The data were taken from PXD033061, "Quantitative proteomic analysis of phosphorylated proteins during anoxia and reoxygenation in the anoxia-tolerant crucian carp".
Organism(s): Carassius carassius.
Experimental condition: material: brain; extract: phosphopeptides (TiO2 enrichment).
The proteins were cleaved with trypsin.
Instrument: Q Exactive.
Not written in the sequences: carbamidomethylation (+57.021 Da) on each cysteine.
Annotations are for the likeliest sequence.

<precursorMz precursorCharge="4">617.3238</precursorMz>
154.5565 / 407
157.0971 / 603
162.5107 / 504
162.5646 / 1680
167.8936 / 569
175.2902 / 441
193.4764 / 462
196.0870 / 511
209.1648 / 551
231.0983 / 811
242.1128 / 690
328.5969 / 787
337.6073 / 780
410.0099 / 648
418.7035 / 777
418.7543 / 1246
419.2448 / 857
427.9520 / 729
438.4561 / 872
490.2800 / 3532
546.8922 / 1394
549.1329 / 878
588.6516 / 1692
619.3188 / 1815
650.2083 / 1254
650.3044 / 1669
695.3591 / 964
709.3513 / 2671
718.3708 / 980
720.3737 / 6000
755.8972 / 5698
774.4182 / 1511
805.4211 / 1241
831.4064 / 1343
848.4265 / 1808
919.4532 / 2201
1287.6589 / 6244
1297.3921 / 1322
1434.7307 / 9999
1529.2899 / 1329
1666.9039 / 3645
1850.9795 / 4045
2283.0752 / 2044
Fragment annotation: y3 +LMR 419.2448; y4 +A 490.2800; y5 +E 619.3188; y6 +T 720.3737; y7 +Q 848.4265; y8 +A 919.4532; b11 1287.6589; b12 +F 1434.7307; b13(2+) +L 774.4182; y7-NH3 831.4064; b12-NH3(2+) 709.3513; int TE 231.0983
Call: DNLHHKILMANFLAQTEALMR, highly likely, 90%
Molecular formula: C108H176N32O30S2